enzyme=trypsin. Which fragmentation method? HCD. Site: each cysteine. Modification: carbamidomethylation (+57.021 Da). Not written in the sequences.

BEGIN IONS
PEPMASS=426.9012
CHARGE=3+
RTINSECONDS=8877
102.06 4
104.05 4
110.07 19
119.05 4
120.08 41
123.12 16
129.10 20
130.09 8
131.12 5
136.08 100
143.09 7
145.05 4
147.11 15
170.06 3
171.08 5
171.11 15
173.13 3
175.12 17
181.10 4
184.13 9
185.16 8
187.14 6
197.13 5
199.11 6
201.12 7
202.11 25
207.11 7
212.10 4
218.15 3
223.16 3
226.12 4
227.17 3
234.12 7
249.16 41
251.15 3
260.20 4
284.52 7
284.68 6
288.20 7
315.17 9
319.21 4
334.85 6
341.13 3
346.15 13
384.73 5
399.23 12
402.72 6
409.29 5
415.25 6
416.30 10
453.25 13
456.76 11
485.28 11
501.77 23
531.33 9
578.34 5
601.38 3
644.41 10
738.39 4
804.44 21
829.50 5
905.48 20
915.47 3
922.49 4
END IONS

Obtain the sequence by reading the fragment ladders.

Converting the precursor at m/z 426.9012 (3+) to neutral mass gives 1277.682 Da.

y ladder (C-terminus first), start = water + proton (19.018):
y1 175.12: +156.10 = R
y2 288.20: +113.08 = L/I
y3 416.30: +128.10 = K
y4 531.33: +115.03 = D
y5 644.41: +113.08 = L/I
y6 804.44: +160.03 = C(+57.02)
y7 905.48: +101.04 = T
Last y ion to whole peptide (MH+): 373.21 = a stretch of undetermined residues

From these steps alone: {373.21}TCLDKLR. L is written for L/I.

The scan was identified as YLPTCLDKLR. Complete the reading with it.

YLP weighs 373.200, for the gap of 373.21.
Its calculated mass is 1277.680 Da, and the precursor gives 1277.682.

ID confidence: 99%
Assigned peaks: 175.12: y1, 288.20: y2, 416.30: y3, 531.33: y4, 644.41: y5, 804.44: y6, 402.72: y6²⁺, 905.48: y7, 453.25: y7²⁺, 501.77: y8²⁺, 334.85: y8³⁺, 249.16: a2, 171.11: internal-PT-CO, 181.10: internal-PT-H2O, 199.11: internal-PT, 136.08: Imm-Y